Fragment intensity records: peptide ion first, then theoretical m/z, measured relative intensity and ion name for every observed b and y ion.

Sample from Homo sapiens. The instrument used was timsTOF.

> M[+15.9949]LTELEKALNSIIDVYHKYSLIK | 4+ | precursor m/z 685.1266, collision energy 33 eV
261.127 54 b2
466.742 100 b8^2
523.284 77 b9^2
575.835 98 y9^2
580.305 86 b10^2
604.301 79 b5
623.376 46 y5
633.348 77 y10^2
689.890 78 y11^2
746.432 87 y12^2
751.471 42 y6
846.970 50 y14^2
861.439 54 b7
888.530 55 y7
903.512 60 y15^2
932.476 86 b8
1045.560 68 b9
1051.594 58 y8
1067.599 59 y18^2
1124.141 53 y19^2
1265.689 32 y10

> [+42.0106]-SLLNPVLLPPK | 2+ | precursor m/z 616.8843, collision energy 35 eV
243.134 19 b2
244.166 25 y2
341.218 100 y3
356.218 16 b3
454.302 17 y4
470.261 17 b4
567.314 10 b5
567.386 13 y5
666.382 22 b6
666.455 10 y6
763.508 46 y7
779.466 12 b7
877.551 28 y8
989.603 20 b9
990.635 18 y9

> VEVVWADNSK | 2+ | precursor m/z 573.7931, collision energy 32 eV
229.118 20 b2
328.187 30 b3
348.188 33 y3
463.215 54 y4
534.252 47 y5
613.334 14 b5
684.372 14 b6
720.331 100 y6
819.400 39 y7
918.468 71 y8
1000.473 22 b9
1047.510 19 y9

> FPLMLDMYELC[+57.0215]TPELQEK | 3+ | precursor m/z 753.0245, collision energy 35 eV
276.155 24 y2
358.213 22 b3
372.200 18 y6^2
404.214 27 y3
422.724 30 y7^2
502.740 28 y8^2
517.298 31 y4
602.337 11 b5
646.341 15 y5
717.364 13 b6
743.393 100 y6
844.441 22 y7
848.404 38 b7
1004.472 19 y8
1011.468 13 b8
1117.556 10 y9
1140.510 25 b9
1246.598 12 y10
1253.594 18 b10
1413.625 9 b11

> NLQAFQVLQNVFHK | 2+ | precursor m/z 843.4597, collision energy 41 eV
228.134 20 b2
284.172 39 y2
356.193 34 b3
427.230 59 b4
431.240 17 y3
530.309 31 y4
574.298 19 b5
644.352 30 y5
702.357 35 b6
772.410 100 y6
801.425 25 b7
885.494 52 y7
914.509 32 b8
984.562 33 y8
1042.568 24 b9
1112.621 13 y9
1156.611 22 b10
1255.679 23 b11
1259.690 58 y10
1330.727 20 y11
1458.785 30 y12
1539.807 28 b13

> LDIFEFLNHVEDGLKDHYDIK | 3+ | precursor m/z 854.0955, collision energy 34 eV
229.118 81 b2
342.202 80 b3
489.271 30 b4
544.790 33 y9^2
602.304 42 y10^2
618.313 51 b5
784.889 48 y13^2
790.373 61 y6
841.910 38 y14^2
971.987 47 y16^2
1110.042 45 y18^2
1151.045 100 b19^2
1207.587 27 b20^2
1472.706 36 b12